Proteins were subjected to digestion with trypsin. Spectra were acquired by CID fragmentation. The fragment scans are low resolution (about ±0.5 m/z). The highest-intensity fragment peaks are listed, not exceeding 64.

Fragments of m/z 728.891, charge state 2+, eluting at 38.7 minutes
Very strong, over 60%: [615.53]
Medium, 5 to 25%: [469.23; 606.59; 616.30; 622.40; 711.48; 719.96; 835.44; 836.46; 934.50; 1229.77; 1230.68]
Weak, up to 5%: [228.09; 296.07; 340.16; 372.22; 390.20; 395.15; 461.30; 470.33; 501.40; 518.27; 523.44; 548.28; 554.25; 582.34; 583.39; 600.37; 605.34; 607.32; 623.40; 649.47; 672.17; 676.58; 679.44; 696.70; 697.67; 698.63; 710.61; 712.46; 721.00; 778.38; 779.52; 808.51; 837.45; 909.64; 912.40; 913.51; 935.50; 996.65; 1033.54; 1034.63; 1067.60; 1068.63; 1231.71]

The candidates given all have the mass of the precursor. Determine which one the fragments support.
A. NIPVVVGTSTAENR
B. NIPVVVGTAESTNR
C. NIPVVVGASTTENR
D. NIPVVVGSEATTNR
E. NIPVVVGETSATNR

Chosen: E (NIPVVVGETSATNR).

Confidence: 0.99
Fragment assignments: y3 390.20, y4 461.30, y5 548.28, y6 649.47, y7 778.38, y8 835.44, y9 934.50, y10 1033.54, y12 1229.77, y12++ 615.53, b5 523.44, b6 622.40, b7 679.44, b8 808.51, b9 909.64, b11 1067.60, precursor-H2O++ 719.96, b6 M+1 623.40, y7 M+1 779.52, y8 M+1 836.46, y9 M+1 935.50, y10 M+1 1034.63, y12 M+1 1230.68